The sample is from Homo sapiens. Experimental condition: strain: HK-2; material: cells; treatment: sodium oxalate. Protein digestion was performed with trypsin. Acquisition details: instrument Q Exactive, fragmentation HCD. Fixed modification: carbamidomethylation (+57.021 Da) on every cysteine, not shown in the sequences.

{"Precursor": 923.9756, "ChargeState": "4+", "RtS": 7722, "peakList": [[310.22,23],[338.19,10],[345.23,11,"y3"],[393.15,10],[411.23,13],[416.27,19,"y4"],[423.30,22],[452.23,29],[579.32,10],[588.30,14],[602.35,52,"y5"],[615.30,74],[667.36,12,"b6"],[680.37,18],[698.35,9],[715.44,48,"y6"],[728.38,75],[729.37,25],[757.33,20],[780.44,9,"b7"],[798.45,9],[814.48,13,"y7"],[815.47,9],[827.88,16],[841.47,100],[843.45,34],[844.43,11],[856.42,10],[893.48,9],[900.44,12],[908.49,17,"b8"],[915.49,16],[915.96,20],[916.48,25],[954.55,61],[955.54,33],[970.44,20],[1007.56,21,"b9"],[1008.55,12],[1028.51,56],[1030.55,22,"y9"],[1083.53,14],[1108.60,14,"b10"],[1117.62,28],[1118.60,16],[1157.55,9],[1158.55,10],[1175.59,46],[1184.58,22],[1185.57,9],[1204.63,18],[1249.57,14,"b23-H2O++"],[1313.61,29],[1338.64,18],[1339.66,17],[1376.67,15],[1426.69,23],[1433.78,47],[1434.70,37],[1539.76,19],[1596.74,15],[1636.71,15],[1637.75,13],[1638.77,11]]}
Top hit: RLPDGQLQVTWEDSTTGKEDTGTFDTVLWAIGR
Match probability: 90%
Competing matches: none
Monoisotopic mass: 3691.8118 Da; Precursor mass error: +16.6 ppm; Protein: Thioredoxin reductase 2, mitochondrial (TXNRD2, Q9NNW7); Protein positions: 286-318; Taxon: Homo sapiens; Precursor neutral mass: 3691.873 Da; Residues the ladder does not order: R1-Q6, W11-F24, D25-T26, I31-R33
Probably co-isolated: VPVDPATYGQFYGGDSYIILYNYR (3+), giving b6 579.32 | b9 900.44 | b12 1338.64 | y11 1376.67